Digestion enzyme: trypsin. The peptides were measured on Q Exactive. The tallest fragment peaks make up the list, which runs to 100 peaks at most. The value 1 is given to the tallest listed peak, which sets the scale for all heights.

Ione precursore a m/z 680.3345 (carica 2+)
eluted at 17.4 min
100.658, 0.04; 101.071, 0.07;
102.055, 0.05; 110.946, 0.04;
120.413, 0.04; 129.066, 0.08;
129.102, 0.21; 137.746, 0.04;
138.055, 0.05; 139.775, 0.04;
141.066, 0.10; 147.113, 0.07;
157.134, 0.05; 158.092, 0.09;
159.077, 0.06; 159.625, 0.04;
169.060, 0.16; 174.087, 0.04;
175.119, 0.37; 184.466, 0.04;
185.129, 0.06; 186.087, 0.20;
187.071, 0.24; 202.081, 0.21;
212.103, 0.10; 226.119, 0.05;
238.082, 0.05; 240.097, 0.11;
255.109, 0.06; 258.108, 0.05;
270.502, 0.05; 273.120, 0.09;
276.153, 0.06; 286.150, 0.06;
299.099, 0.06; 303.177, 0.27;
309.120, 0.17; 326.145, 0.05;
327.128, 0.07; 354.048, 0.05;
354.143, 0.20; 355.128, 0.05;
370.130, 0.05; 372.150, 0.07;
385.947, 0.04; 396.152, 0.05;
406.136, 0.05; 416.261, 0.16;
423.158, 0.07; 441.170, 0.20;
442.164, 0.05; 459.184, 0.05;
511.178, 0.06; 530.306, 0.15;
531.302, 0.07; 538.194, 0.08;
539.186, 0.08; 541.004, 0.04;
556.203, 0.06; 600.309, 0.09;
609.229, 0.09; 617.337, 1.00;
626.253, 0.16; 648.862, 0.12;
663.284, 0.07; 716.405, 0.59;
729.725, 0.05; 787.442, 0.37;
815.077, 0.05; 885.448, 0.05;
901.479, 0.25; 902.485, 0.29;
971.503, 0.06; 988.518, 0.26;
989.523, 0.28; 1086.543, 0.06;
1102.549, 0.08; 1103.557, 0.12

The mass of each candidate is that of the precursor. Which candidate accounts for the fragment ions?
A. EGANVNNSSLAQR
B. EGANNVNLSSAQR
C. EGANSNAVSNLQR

Selected: C, EGANSNAVSNLQR. Ion matches (b and y): 7 for A, 7 for B and 14 for C.

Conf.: 99%
Peak annotations: 101.071 immonium Q, 102.055 a1, 129.066 GA internal, 158.092 y1-17, 159.077 a2, 169.060 b2-18, 174.087 NS-28 internal, 175.119 y1, 186.087 AN internal, 187.071 b2, 202.081 NS internal, 240.097 b3-18, 255.109 ANS-18 internal, 258.108 b3, 273.120 ANS internal, 286.150 y2-17, 303.177 y2, 354.143 b4-18, 355.128 b4-17, 372.150 b4, 416.261 y3, 441.170 b5-18, 459.184 b5, 530.306 y4, 556.203 b6-17, 600.309 y5-17, 617.337 y5, 626.253 b7-18, 716.405 y6, 787.442 y7, 901.479 y8, 988.518 y9, 989.523 y9+i, 1102.549 y10